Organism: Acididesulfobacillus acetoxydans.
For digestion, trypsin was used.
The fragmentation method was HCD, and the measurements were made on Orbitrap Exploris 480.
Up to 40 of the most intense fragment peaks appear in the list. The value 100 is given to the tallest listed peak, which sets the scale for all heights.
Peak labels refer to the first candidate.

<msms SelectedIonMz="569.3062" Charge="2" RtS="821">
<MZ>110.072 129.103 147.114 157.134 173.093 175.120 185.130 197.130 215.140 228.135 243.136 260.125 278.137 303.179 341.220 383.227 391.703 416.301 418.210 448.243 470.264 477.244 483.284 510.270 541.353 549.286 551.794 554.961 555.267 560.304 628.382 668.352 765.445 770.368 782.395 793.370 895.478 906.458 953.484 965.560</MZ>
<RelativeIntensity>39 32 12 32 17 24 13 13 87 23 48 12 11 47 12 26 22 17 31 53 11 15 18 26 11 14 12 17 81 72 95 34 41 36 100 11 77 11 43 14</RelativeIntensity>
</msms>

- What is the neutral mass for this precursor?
  A neutral mass of 1136.598 Da follows from (m/z − 1.00728) × 2.

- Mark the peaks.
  [(175.12, "y1 +R"), (303.18, "y3 +GA"), (418.21, "y4 +D"), (555.27, "y5 +H"), (278.14, "y5++"), (668.35, "y6 +L"), (782.40, "y7 +N"), (391.70, "y7++"), (895.48, "y8 +I"), (448.24, "y8++"), (243.14, "b2 +EI"), (470.26, "b4 +IN"), (215.14, "a2"), (560.30, "parent-H2O++"), (228.14, "internal IN"), (341.22, "internal IIN"), (110.07, "H immonium")]

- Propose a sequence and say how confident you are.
  1) EIINLHDGAR | 0.99